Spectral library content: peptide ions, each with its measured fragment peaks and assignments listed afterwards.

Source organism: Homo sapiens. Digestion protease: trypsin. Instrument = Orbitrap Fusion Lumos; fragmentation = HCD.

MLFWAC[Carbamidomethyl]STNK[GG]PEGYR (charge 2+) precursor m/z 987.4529
(178.214; 1000), (1396.629; 491) y11, (1325.589; 425) y10, (621.303; 399) y5, (1165.561; 314) y9
(1582.703; 203) y12, (977.478; 175) y7, (245.132; 154) b2, (1078.526; 148) y8, (217.136; 128) a2
(392.202; 100) b3, (784.176; 83), (357.799; 74), (531.528; 71), (334.156; 70) int(FW)
(157.596; 60), (162.397; 55), (156.751; 54)
Match confidence: 99%